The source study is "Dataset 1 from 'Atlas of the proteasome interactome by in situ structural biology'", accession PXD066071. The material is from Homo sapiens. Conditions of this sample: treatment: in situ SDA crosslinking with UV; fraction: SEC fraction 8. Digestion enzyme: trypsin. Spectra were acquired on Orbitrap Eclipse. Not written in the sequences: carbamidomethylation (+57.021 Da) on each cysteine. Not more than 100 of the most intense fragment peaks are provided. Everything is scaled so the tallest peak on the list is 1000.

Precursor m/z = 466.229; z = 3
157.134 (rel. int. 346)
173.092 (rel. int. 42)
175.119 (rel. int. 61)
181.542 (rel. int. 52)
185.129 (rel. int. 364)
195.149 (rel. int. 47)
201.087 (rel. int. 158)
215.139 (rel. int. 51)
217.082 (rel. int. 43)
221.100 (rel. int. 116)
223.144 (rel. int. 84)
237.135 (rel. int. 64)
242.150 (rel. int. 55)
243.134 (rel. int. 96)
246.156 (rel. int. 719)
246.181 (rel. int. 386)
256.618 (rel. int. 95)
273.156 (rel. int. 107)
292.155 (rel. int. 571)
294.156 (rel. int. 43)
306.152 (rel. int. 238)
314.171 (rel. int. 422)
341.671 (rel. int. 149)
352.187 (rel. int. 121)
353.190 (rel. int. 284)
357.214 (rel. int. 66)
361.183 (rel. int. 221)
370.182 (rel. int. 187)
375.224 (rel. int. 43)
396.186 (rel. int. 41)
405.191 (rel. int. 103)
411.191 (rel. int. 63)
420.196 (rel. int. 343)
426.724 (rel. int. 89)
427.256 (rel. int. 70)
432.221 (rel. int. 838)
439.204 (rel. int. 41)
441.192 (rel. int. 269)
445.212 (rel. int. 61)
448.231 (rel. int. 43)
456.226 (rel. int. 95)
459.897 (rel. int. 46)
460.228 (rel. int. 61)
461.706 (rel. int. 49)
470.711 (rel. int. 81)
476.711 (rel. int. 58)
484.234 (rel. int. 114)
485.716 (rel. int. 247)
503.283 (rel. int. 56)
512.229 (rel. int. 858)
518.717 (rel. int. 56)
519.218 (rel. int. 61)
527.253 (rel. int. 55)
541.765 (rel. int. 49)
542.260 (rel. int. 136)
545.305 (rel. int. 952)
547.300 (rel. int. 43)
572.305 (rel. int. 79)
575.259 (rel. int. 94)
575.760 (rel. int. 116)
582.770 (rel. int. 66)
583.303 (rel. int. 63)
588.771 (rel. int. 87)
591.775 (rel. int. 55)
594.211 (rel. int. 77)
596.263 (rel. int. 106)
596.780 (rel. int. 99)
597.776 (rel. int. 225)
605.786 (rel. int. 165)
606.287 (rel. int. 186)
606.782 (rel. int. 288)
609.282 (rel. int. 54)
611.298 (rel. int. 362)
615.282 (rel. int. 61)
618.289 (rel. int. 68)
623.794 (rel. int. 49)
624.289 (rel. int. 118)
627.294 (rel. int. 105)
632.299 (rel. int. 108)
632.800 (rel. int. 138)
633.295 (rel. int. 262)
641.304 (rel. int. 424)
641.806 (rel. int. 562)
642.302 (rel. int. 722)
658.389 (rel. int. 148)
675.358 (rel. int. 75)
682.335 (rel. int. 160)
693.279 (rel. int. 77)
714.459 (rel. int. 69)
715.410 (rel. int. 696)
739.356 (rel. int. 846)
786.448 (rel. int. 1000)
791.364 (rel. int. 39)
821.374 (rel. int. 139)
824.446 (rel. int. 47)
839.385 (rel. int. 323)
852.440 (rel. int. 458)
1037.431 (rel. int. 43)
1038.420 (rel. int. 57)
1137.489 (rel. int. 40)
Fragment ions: -
Plausible peptides: unidentified
Neutral mass: 1395.665 Da